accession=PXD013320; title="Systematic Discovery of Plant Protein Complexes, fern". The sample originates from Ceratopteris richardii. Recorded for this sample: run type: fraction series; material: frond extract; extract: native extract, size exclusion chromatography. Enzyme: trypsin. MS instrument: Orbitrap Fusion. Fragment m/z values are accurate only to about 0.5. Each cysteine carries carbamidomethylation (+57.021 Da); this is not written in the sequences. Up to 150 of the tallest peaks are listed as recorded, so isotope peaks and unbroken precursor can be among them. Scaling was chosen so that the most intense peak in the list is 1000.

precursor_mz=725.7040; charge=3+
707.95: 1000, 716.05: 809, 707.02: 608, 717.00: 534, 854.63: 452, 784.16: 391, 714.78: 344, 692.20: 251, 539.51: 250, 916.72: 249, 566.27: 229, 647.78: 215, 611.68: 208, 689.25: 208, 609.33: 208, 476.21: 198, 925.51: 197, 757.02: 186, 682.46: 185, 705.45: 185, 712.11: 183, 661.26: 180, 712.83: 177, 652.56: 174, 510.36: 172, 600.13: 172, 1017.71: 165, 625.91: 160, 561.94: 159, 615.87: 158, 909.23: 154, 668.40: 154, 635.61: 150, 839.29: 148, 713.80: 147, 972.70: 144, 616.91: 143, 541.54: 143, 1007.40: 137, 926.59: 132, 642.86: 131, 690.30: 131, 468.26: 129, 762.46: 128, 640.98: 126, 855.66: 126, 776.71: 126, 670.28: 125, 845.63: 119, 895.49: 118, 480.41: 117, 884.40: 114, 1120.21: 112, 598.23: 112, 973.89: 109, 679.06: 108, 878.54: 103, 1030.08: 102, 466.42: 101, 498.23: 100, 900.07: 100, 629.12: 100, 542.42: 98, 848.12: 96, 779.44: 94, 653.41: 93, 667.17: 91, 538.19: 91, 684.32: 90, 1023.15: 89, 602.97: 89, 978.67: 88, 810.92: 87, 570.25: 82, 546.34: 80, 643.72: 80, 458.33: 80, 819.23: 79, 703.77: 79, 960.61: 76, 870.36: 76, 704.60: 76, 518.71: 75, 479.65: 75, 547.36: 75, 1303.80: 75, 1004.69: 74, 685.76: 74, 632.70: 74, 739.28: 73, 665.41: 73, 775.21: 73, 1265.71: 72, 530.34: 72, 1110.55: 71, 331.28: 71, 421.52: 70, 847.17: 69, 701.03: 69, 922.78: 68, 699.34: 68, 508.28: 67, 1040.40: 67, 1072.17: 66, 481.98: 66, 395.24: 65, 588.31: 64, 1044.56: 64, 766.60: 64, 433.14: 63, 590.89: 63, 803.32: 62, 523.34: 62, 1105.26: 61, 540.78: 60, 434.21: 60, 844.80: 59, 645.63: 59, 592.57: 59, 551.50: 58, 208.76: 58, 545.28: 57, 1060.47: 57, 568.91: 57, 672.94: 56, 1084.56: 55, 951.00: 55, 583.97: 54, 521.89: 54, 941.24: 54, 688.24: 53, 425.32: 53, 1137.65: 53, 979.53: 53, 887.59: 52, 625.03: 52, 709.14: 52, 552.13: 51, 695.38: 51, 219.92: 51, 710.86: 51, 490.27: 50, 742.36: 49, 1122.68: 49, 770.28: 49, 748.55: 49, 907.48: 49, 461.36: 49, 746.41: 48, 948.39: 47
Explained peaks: 468.26 [y4], 539.51 [y5], 652.56 [y6], 854.63 [y8], 925.51 [y9], 692.20 [y15++], 784.16 [y17++], 848.12 [y18++], 916.72 [y19++], 611.68 [y19+++], 609.33 [b5], 978.67 [b10], 1122.68 [b12], 561.94 [b12++], 762.46 [b16++], 960.61 [b10-H2O], 625.91 [b13++ or y13-H2O++], 653.41 [y6 13C], 855.66 [y8 13C], 926.59 [y9 13C]
Putative peptide: VMIHQPSGGASGQASDIAIHAK
Probability correct: 0.99
Modified residues: none
Elemental formula: C92H151N29O30S
Theoretical neutral mass: 2174.0902 Da
Neutral mass: 2174.090 Da